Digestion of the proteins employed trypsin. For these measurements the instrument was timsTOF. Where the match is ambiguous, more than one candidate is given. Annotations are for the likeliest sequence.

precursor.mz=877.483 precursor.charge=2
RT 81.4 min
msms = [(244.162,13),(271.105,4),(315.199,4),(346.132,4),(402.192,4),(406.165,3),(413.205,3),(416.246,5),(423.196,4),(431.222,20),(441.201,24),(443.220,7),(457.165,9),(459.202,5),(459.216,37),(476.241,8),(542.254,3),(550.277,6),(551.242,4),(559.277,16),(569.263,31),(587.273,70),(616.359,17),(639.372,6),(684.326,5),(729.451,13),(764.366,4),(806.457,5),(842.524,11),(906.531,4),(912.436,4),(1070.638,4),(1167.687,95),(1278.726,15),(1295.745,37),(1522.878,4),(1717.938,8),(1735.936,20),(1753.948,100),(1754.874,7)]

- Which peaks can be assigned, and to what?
  244.16: y2
271.11: b4-H2O
315.20: y3
346.13: b5
416.25: y4
431.22: a6
441.20: b6-H2O
459.22: b6
559.28: a7
569.26: b7-H2O
587.27: b7
616.36: y6
639.37: y12-H2O++
684.33: b8
729.45: y7
842.52: y8
912.44: b10
1070.64: y10
1167.69: y11
1278.73: y12-NH3
1295.75: y12
1522.88: y15
1753.95: prec

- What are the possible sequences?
  GSSGGIQPDLLISLTAPK (secure, 99%)

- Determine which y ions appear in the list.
  y2, y3, y4, y6, y7, y8, y10, y11, y12 and y15.

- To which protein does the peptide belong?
  NAD(P)H-hydrate epimerase (NAXE, Q6QRN6), residues 228 to 245 (other genes whose proteins hold it: 1).

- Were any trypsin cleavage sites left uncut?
  No, none.